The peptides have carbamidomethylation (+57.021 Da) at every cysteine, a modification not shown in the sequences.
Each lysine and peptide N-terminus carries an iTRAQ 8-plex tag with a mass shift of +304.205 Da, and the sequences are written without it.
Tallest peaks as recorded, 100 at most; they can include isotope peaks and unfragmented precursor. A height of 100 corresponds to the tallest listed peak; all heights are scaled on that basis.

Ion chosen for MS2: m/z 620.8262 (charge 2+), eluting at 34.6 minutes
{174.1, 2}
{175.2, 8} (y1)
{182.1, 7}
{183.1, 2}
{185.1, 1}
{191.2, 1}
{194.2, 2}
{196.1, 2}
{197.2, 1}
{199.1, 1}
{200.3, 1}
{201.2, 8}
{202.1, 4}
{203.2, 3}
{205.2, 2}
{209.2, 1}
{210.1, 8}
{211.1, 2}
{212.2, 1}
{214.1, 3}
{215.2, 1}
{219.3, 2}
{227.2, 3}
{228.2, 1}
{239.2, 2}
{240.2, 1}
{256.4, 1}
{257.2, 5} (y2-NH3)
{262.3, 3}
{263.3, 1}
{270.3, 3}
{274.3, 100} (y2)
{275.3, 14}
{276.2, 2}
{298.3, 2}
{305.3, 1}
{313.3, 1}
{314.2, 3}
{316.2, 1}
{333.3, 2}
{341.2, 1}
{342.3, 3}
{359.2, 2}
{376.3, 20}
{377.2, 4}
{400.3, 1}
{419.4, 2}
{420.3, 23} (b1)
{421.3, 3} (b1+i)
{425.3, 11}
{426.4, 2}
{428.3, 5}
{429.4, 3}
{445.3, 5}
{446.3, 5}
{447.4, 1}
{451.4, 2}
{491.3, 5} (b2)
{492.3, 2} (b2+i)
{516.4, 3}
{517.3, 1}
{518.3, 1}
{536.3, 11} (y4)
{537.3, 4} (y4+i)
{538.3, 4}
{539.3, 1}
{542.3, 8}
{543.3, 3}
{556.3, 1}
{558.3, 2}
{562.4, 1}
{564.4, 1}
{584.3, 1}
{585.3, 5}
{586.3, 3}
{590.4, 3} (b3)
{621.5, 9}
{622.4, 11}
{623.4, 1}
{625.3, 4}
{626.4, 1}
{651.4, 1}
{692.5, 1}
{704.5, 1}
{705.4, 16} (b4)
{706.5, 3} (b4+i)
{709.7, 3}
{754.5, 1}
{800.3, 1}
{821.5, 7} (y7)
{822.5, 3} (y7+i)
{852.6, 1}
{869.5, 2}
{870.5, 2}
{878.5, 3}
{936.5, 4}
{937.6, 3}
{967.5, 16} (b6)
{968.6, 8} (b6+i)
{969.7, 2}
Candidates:
  DAVDFDVR	firm
PTMs: only the fixed ones | Calculated mass: 1239.6402 Da | Backbone bonds with an ion: 6 of 7 | Neutral mass: 1239.638 Da | Order taken from the database: F5-D6

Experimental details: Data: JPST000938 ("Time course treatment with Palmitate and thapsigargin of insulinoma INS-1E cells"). The sample is from Rattus rattus. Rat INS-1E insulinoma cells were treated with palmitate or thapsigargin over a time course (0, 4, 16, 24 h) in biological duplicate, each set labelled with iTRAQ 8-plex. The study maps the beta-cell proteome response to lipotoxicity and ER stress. Sample conditions: material: INS-1E insulinoma cells; strain: INS-1E. Protease for the digest: trypsin. Run on LTQ Orbitrap Velos, fragmented with CID. Expect fragment mass errors of up to 0.5 m/z.